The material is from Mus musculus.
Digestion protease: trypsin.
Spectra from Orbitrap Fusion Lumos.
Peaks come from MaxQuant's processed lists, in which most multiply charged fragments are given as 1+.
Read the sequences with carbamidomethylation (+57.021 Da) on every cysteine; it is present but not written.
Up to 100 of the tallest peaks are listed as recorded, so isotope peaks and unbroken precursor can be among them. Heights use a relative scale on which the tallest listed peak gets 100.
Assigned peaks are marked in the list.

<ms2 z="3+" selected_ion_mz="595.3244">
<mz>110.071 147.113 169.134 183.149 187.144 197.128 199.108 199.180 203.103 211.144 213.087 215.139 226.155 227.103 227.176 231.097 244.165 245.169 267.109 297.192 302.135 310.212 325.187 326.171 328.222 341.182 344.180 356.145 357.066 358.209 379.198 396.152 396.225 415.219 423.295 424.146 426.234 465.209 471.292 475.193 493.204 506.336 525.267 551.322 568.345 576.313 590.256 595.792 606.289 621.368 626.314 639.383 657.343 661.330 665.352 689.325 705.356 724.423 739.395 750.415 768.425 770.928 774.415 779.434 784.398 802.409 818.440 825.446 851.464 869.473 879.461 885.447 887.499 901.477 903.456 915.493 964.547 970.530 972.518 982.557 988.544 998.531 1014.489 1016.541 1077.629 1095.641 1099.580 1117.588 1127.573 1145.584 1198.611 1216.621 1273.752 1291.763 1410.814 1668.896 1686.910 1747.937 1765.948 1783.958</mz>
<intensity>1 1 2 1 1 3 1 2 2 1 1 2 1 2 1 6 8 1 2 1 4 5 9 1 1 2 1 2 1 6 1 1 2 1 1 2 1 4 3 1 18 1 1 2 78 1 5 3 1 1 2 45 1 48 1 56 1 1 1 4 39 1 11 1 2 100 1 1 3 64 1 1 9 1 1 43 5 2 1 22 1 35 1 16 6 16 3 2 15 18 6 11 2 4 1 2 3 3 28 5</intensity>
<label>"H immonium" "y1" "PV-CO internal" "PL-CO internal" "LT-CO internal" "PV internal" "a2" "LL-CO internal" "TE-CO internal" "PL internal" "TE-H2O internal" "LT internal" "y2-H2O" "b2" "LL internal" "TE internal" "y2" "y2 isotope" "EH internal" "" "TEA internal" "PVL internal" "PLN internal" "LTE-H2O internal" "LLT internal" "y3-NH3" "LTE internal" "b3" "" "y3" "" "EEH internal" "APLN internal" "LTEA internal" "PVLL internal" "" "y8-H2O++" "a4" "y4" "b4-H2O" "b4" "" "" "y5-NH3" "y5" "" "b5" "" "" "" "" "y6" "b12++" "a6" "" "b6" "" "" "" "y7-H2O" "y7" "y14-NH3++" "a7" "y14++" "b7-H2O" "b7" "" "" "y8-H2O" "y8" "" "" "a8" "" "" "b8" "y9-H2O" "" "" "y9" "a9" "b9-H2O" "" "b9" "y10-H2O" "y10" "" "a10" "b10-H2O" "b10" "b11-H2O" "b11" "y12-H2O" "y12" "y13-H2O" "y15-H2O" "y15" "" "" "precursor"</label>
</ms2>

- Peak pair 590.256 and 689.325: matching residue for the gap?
  The residue matching the gap of 99.069 is valine (V), residue mass 99.068.

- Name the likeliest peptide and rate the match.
  PEEHPVLLTEAPLNPK, almost certain, 99%

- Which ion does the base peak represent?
  The peak at m/z 802.409 is the ion b7, which here means the first 7 residues (PEEHPVL), charge 1+.

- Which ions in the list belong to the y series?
  y1, y2, y3, y4, y5, y6, y7, y8, y9, y10, y12, y14 and y15.

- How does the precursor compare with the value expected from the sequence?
  Theoretical m/z 595.3245; mass error -0.1 ppm.